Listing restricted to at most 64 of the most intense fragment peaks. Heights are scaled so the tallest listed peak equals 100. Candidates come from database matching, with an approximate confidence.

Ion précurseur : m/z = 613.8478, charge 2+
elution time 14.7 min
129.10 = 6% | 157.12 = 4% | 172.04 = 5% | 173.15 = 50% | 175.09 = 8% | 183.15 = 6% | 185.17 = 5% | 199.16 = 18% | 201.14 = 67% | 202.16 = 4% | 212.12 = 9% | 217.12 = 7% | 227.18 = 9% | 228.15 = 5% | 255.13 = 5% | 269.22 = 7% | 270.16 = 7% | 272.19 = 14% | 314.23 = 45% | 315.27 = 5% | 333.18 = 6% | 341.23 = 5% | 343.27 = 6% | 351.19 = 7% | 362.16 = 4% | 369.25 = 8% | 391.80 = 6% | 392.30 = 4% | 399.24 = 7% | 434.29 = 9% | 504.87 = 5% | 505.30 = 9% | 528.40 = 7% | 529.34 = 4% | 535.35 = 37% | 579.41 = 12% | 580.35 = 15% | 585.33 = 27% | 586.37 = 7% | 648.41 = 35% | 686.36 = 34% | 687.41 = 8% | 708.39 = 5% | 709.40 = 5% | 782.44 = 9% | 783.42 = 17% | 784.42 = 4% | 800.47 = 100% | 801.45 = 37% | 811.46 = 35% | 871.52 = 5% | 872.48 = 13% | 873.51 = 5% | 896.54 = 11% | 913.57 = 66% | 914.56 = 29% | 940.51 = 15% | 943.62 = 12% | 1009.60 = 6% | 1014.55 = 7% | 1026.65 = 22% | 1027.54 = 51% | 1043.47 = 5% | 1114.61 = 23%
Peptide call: SIIINTGGQAPR (0.99)
Modified residues: none
Molecular formula: C52H91N17O17
Monoisotopic mass: 1225.6779 Da
Mass error: +2.6 ppm
Intensity explained: 58%
Bonds covered: 9 of 11
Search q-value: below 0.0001
Species: Nitrosopumilus maritimus
Measured neutral mass: 1225.681 Da
Peak assignments: y1-H2O 157.12 | a2 173.15 | y1 175.09 | b2-H2O 183.15 | b2 201.14 | y2-NH3 255.13 | y2 272.19 | b3 314.23 | y3 343.27 | a4 399.24 | y5 528.40 | y6 585.33 | y6 isotope 586.37 | y7 686.36 | y7 isotope 687.41 | y8-H2O 782.44 | y8-NH3 783.42 | y8-NH3 isotope 784.42 | y8 800.47 | y8 isotope 801.45 | y9-NH3 896.54 | y9 913.57 | y9 isotope 914.56 | y10-NH3 1009.60 | y10 1026.65

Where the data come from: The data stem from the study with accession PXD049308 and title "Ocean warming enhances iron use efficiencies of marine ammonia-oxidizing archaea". Origin (species): Nitrosopumilus maritimus SCM1. Sample details: strain: SCM1; material: whole cells; medium: trace metal clean medium with 1 mM ammonia. Digest: trypsin. For these measurements the instrument was Orbitrap Fusion. Fragment masses are of low resolution, good to about 0.5 m/z.